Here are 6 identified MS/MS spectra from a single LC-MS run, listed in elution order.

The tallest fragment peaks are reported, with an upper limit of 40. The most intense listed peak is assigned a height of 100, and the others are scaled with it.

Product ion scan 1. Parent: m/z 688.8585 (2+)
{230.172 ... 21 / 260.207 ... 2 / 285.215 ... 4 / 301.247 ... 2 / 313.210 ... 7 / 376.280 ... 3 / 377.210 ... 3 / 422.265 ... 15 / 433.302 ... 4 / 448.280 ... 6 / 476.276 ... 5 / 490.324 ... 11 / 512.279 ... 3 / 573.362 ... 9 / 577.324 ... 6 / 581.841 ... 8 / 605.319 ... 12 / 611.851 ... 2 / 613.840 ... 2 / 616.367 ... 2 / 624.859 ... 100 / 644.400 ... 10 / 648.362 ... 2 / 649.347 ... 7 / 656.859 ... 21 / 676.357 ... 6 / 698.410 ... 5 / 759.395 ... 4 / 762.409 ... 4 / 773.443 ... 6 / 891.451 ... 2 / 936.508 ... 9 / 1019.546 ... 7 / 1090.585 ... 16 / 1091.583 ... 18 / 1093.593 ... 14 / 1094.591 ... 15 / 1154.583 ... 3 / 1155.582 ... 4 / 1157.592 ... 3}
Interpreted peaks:
cleaved tag 230.172
y3 490.324
y2 433.302
y1 376.280
b1 377.210
a2 512.279
Matches:
1) [TMT6plex]-M[Oxidation]YEAM[Oxidation]GGK[TMT6plex] | 90%
PTMs: a TMT 6/10/11-plex tag on the N-terminus, oxidation on M1, oxidation on M5 and a TMT 6/10/11-plex tag on K8; Molecular formula: C53[13C]8H99N11[15N]2O18S2; Error: +10.4 ppm; Taxon: Desulfitobacterium hafniense; Order taken from the database: Y2-M5

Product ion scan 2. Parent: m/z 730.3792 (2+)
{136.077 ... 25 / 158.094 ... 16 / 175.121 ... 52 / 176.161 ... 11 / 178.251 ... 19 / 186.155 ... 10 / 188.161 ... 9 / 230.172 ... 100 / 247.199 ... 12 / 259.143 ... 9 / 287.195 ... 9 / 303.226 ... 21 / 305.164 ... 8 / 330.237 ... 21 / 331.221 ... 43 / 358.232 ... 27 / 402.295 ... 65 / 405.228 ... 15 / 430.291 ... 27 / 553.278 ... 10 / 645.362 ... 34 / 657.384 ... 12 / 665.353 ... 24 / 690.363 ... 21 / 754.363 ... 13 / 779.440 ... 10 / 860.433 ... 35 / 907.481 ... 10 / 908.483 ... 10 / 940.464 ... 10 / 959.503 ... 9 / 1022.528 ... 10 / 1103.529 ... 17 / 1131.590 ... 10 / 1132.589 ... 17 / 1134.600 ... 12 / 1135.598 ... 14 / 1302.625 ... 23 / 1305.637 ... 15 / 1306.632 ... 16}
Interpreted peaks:
cleaved tag 230.172
y1 175.121
b1 358.232
immonium Y 136.077
b4 665.353
a1 330.237
y1-17 158.094
b6 isotope 908.483
b6 907.481
y4 553.278
y2-17 259.143
Matches:
1) [TMT6plex]-QYGSIENYTR | 90%
PTMs: a TMT 6/10/11-plex tag on the N-terminus; Molecular formula: C61[13C]4H99N16[15N]O21; Error: +9.1 ppm; Taxon: Desulfitobacterium hafniense; Order taken from the database: Y2-S4, I5-E6, N7-T9

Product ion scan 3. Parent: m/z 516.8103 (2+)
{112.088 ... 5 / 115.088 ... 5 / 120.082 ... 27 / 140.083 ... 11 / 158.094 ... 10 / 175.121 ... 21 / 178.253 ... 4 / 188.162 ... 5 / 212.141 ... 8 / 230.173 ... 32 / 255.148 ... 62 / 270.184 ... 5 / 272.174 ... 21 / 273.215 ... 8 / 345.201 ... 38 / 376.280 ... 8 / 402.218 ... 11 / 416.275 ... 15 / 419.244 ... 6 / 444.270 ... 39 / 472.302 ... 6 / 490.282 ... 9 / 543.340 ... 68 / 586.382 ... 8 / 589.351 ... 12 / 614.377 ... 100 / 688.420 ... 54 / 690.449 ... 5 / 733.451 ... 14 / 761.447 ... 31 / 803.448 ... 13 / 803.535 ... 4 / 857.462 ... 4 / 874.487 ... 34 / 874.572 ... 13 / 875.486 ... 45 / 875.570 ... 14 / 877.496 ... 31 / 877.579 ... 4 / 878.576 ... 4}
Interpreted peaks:
b4 614.377
b3 543.340
y2-17 255.148
y6 688.420
b2 444.270
b1 345.201
cleaved tag 230.173
b5 761.447
immonium F 120.082
y1 175.121
y2 272.174
a2 416.275
a5 733.451
y5 589.351
y3-17 402.218
y1-17 158.094
y4 490.282
a4 586.382
y3 419.244
int. VVA 270.184
immonium R-17 112.088
Matches:
1) [TMT6plex]-DVVAFPR | 99%
PTMs: a TMT 6/10/11-plex tag on the N-terminus; Molecular formula: C45[13C]4H78N11[15N]O12; Error: +9.1 ppm; Taxon: Desulfitobacterium hafniense; Order taken from the database: none

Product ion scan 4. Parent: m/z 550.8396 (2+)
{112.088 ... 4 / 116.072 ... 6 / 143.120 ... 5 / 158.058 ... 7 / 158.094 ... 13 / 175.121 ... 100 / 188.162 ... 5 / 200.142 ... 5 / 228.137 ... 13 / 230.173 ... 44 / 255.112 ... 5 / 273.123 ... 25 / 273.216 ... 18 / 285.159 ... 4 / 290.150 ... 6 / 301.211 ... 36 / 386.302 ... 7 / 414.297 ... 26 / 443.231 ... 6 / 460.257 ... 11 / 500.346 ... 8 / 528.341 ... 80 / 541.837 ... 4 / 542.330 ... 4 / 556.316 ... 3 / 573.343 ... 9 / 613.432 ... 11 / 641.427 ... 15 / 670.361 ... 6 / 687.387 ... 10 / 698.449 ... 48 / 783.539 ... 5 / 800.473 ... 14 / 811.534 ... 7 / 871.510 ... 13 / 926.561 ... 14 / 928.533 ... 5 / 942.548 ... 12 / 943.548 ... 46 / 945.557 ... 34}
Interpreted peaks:
y1 175.121
b3 528.341
b5 698.449
cleaved tag 230.173
b1 301.211
b2 414.297
y2-17 273.123
a1 273.216
b4 641.427
b7 926.561
y7 800.473
y1-17 158.094
int. LN 228.137
y4 460.257
a4 613.432
y6 687.387
y5 573.343
a3 500.346
a2 386.302
b6 811.534
y4-17 443.231
y6-17 670.361
y2 290.150
int. LN-28 200.142
a6 783.539
int. NIG 285.159
immonium R-17 112.088
parent-18^2+ 541.837
parent-17^2+ 542.330
y5-17 556.316
Matches:
1) [TMT6plex]-ALNIGIDR | 99%
PTMs: a TMT 6/10/11-plex tag on the N-terminus; Molecular formula: C45[13C]4H86N13[15N]O14; Error: +8.5 ppm; Taxon: Desulfitobacterium hafniense; Order taken from the database: none

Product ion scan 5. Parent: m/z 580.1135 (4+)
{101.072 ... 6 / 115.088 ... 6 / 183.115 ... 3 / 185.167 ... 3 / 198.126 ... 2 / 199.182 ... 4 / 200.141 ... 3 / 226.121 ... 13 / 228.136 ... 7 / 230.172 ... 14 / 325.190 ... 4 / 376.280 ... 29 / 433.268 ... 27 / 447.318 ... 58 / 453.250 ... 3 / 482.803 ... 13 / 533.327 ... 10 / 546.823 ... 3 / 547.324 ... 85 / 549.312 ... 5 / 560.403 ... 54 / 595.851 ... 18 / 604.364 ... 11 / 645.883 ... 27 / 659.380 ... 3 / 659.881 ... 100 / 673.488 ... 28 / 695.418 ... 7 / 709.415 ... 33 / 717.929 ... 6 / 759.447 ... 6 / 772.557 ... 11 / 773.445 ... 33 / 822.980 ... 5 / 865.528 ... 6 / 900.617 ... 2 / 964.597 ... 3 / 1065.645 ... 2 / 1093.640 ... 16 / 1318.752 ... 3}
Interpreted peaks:
b7^2+ 659.881
b5^2+ 547.324
y2 447.318
y3 560.403
b9^2+ 773.445
b8^2+ 709.415
y1 376.280
y4 673.488
b3^2+ 433.268
b6^2+ 595.851
b5 1093.640
cleaved tag 230.172
b4^2+ 482.803
int. PQ 226.121
y5 772.557
int. QV 228.136
b3 865.528
immonium Q 101.072
b10^2+ 822.980
int. PQV 325.190
int. PQVQ 453.250
int. QV-28 200.141
b4 964.597
b7 1318.752
y6 900.617
a5 1065.645
int. PQ-28 198.126
Matches:
1) [TMT6plex]-YK[TMT6plex]DVEPQVQVILAK[TMT6plex] | 99%
PTMs: a TMT 6/10/11-plex tag on the N-terminus, a TMT 6/10/11-plex tag on K2 and a TMT 6/10/11-plex tag on K14; Molecular formula: C99[13C]12H184N21[15N]3O28; Error: +9.6 ppm; Taxon: Desulfitobacterium hafniense; Order taken from the database: Y1-D3

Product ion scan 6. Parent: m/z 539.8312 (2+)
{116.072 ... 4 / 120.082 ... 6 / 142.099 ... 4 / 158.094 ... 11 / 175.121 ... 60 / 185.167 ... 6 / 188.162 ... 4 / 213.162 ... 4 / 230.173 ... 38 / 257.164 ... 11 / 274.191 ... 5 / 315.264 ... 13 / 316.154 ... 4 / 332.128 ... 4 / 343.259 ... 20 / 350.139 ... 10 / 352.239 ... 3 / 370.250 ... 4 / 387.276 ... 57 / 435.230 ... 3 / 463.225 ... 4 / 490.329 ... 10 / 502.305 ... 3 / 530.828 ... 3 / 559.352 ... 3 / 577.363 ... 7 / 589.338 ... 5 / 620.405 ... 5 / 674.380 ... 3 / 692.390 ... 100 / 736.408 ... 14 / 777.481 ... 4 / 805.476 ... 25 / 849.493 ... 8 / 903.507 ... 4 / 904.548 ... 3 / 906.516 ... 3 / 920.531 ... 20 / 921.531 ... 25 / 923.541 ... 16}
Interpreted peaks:
b4 692.390
y1 175.121
y3 387.276
cleaved tag 230.173
b5 805.476
b1 343.259
y6 736.408
a1 315.264
y1-17 158.094
y2-17 257.164
int. FSD 350.139
b2 490.329
b3 577.363
int. LV-28 185.167
immonium F 120.082
y2 274.191
y5 589.338
int. FSDL 463.225
a5 777.481
int. FSD-18 332.128
y3-17 370.250
int. SDL 316.154
int. LV 213.162
b3-18 559.352
y4 502.305
b6 904.548
parent-18^2+ 530.828
b4-18 674.380
Matches:
1) [TMT6plex]-LFSDLVR | 99%
PTMs: a TMT 6/10/11-plex tag on the N-terminus; Molecular formula: C47[13C]4H84N11[15N]O13; Error: +8.6 ppm; Taxon: Desulfitobacterium hafniense; Order taken from the database: none

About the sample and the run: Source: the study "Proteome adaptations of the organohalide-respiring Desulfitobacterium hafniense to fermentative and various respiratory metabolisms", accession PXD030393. The sample material stems from Desulfitobacterium hafniense DCB-2. Experimental condition: strain: DCB-2; material: cells; extract: OFF-Gel peptide fraction; fraction: 07. Protease: trypsin. Instrument: Orbitrap Fusion Lumos, HCD.